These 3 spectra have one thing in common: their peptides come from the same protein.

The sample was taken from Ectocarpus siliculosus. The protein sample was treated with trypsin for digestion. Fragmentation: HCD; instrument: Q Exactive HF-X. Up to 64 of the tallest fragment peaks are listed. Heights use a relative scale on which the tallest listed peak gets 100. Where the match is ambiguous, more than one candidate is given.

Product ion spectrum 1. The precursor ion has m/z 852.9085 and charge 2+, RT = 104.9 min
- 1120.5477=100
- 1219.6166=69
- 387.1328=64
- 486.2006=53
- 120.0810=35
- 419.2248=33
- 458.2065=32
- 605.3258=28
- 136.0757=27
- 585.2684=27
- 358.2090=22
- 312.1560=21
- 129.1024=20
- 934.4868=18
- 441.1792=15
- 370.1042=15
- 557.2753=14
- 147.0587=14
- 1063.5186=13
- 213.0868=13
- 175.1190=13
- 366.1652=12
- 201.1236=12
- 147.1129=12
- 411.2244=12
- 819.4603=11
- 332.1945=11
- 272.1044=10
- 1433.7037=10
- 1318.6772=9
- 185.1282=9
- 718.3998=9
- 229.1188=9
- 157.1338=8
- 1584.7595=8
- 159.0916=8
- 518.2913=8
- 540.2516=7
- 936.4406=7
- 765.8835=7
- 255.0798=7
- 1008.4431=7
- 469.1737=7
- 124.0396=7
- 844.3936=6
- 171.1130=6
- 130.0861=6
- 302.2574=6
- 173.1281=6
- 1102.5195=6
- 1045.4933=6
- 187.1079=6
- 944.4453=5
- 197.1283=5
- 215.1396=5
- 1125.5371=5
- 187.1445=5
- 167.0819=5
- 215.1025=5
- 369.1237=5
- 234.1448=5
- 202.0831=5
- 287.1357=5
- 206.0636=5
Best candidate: C(pam)PDVVGEDTISVSGGAK, strong, 90%
Assignments:
y1-H2O 129.1024
y1-NH3 130.0861
a1 147.0587
y1 147.1129
int(SV) 187.1079
int(TI-CO) 187.1445
int(TI-H2O) 197.1283
y2-NH3 201.1236
int(SGG) 202.0831
int(PD) 213.0868
int(DV) 215.1025
int(TI) 215.1396
b2 272.1044
int(PDV) 312.1560
y4 332.1945
b3-H2O 369.1237
b3 387.1328
int(PDVV) 411.2244
y5 419.2248
a4 458.2065
b4 486.2006
y6 518.2913
a5 557.2753
b5 585.2684
y7 605.3258
y8 718.3998
y16 2+ 765.8835
y9 819.4603
precursor-NH3 2+ 844.3936
y10 934.4868
y11 1063.5186
y12-H2O 1102.5195
y12 1120.5477
y13 1219.6166
y14 1318.6772
y15 1433.7037

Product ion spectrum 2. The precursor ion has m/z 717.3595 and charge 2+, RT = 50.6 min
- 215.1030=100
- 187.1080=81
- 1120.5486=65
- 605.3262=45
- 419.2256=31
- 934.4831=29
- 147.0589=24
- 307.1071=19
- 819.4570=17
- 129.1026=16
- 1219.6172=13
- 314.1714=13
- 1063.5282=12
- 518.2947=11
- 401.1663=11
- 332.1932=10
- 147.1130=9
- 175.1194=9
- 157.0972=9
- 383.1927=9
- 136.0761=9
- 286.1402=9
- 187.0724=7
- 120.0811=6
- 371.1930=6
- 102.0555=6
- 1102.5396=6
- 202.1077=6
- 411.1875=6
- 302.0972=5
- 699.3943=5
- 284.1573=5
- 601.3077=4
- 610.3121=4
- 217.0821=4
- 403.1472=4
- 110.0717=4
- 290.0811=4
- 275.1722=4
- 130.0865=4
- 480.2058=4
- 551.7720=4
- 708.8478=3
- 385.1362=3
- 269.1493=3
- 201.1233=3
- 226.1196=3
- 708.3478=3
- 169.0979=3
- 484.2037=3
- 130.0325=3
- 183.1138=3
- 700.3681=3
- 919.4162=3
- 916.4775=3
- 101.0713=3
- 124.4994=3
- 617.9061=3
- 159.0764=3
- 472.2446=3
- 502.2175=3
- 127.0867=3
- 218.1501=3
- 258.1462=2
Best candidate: DVVGEDTISVSGGAK, very strong, 99%
Assignments:
imm. E 102.0555
y1-H2O 129.1026
y1-NH3 130.0865
y1 147.1130
int(VG) 157.0972
int(GE-CO) 159.0764
int(GE) 187.0724
a2 187.1080
y2-NH3 201.1233
b2 215.1030
int(DT) 217.0821
y2 218.1501
y3-NH3 258.1462
y3 275.1722
int(VGE) 286.1402
int(GED) 302.0972
b3 314.1714
y4 332.1932
b4 371.1930
int(VGED) 401.1663
int(GEDT) 403.1472
y5 419.2256
y6 518.2947
y12-H2O 2+ 551.7720
y13-H2O 2+ 601.3077
y7 605.3262
y13 2+ 610.3121
precursor-NH3 2+ 708.8478
y9 819.4570
y10-H2O 916.4775
y10 934.4831
y11 1063.5282
y12 1120.5486
y13 1219.6172

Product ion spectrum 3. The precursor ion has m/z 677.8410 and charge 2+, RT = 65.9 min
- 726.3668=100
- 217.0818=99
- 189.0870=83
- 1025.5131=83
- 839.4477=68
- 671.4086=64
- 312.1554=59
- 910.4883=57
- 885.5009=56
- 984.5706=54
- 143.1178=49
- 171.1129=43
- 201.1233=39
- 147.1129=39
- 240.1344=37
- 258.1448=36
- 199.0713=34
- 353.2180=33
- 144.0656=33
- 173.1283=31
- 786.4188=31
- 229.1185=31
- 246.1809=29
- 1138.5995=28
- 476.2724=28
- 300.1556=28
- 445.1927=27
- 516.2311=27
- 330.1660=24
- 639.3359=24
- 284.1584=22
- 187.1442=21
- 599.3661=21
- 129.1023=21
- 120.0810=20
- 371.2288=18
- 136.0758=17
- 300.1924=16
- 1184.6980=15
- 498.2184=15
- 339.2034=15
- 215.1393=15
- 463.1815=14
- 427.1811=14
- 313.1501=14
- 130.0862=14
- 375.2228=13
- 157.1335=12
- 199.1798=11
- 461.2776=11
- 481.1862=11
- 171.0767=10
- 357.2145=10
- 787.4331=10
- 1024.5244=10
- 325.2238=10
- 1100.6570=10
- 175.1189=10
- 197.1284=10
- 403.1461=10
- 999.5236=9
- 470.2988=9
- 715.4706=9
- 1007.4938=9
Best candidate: DTLDALSYTQ(deam)VK, very strong, 99%
Assignments:
y1-H2O 129.1023
y1-NH3 130.0862
imm. Y 136.0758
y1 147.1129
int(LS-CO) 173.1283
int(TL-CO) 187.1442
a2 189.0870
int(TL-H2O) 197.1284
b2-H2O 199.0713
int(LS) 201.1233
int(TL) 215.1393
b2 217.0818
int(LD) 229.1185
y2 246.1809
int(LDA) 300.1556
b3-H2O 312.1554
b3 330.1660
y3-H2O 357.2145
y3 375.2228
b4-H2O 427.1811
b4 445.1927
y4 476.2724
b5-H2O 498.2184
b5 516.2311
y5 639.3359
y6 726.3668
y7 839.4477
y8 910.4883
y9 1025.5131
y10 1138.5995

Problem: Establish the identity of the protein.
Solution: Manganese stabilising protein (PsbO, D8LG03).

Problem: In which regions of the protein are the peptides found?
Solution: DTLDALSYTQVK (81-92), CPDVVGEDTISVSGGAK (100-116), DVVGEDTISVSGGAK (102-116).

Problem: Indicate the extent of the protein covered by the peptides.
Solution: Out of 325 residues, 29; that is 9%.